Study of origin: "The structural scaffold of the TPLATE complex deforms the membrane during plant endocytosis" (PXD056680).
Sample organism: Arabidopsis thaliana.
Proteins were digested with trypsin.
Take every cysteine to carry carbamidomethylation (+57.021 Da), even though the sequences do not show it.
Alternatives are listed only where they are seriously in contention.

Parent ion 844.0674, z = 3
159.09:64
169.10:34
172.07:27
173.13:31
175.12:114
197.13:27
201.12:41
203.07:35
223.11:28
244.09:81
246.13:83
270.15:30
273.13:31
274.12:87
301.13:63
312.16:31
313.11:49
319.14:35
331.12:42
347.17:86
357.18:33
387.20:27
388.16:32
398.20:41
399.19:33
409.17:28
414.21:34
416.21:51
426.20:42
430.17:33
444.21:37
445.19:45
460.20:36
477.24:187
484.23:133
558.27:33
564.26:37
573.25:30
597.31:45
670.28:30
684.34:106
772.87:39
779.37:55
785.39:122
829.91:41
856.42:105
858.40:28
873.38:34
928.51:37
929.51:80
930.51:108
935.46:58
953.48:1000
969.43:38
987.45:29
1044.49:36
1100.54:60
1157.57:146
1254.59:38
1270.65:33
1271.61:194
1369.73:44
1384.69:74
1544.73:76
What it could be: {"GADSLENWLCINGFPATSIHGDR": 0.99}
PTMs: only the fixed ones
Elemental formula: C109H164N32O36S
Calculated mass: 2529.1707 Da
Explained intensity: 83%
Backbone bonds with an ion: 18 of 22
Precursor neutral mass: 2529.180 Da
Residues whose order the peaks leave open: G1-D3, N7-W8, G21-D22
Matched peaks: 159.09 (immonium W), 169.10 (internal-PA), 172.07 (internal-NG), 173.13 (internal-SL-CO), 175.12 (y1), 201.12 (internal-SL), 203.07 (internal-DS), 244.09 (b3), 246.13 (internal-LC-CO), 270.15 (internal-PAT), 273.13 (internal-NW-CO), 274.12 (internal-LC), 301.13 (internal-NW), 313.11 (b4-H2O), 319.14 (internal-NGF), 331.12 (b4), 347.17 (y3), 357.18 (internal-LEN), 387.20 (internal-LCI), 388.16 (internal-CIN), 414.21 (internal-NWL), 416.21 (a5), 426.20 (b5-H2O), 430.17 (internal-ENW), 444.21 (b5), 445.19 (internal-DSLE), 460.20 (internal-WLC), 477.24 (y9(2+)), 484.23 (y4), 573.25 (b6), 597.31 (y5), 684.34 (y6), 772.87 (y14(2+)), 785.39 (y7), 856.42 (y8), 873.38 (b8), 935.46 (y9-H2O), 953.48 (y9), 969.43 (b9-NH3), 1100.54 (y10), 1157.57 (y11), 1254.59 (y12-NH3), 1271.61 (y12), 1384.69 (y13), 1544.73 (y14)